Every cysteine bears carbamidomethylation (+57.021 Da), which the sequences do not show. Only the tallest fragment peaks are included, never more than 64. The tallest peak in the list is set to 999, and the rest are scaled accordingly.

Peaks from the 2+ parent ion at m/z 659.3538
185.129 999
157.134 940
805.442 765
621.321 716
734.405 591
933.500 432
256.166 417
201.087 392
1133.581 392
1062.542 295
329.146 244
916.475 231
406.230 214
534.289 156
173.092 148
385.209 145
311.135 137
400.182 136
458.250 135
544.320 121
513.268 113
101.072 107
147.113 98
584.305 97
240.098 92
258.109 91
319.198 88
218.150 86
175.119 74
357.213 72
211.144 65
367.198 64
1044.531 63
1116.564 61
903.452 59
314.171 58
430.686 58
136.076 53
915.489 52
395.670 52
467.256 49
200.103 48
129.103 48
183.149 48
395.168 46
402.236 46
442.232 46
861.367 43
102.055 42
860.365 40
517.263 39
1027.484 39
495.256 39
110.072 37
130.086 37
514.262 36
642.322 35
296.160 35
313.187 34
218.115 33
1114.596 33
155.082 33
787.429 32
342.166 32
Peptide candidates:
1) ALAEQALSQSTAK (prob. 0.99)
Modifications: none
Calculated monoisotopic mass: 1316.6936 Da
Precursor error: -0.4 ppm
Backbone bonds with an ion: 11 of 12
Organism: Photorhabdus laumondii
Order not shown by the fragments: A1-L2
What each peak is: {"147.113": "y1+", "218.150": "y2+", "319.198": "y3+", "406.230": "y4+", "534.289": "y5+", "621.321": "y6+", "734.405": "y7+", "805.442": "y8+", "933.500": "y9+", "467.256": "y9++", "1062.542": "y10+", "1133.581": "y11+", "185.129": "b2+", "256.166": "b3+", "385.209": "b4+", "513.268": "b5+", "584.305": "b6+", "129.103": "y1-H2O+", "130.086": "y1-NH3+", "517.263": "y5-NH3+", "787.429": "y8-H2O+", "915.489": "y9-H2O+", "916.475": "y9-NH3+", "458.250": "y9-H2O++", "1044.531": "y10-H2O+", "1116.564": "y11-NH3+", "367.198": "b4-H2O+", "495.256": "b5-H2O+", "157.134": "a2+", "357.213": "a4+", "155.082": "internal TA-H2O", "173.092": "internal TA", "200.103": "internal QA", "201.087": "internal AE", "240.098": "internal EQ-H2O", "258.109": "internal EQ", "296.160": "internal LAE-H2O", "311.135": "internal AEQ-H2O", "313.187": "internal QAL", "314.171": "internal LAE", "329.146": "internal AEQ", "400.182": "internal AEQA", "442.232": "internal LAEQ", "101.072": "imm(Q)", "102.055": "imm(E)", "514.262": "b5+ iso1"}

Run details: The sample is from Photorhabdus laumondii. Enzyme: trypsin. The data come from Q Exactive.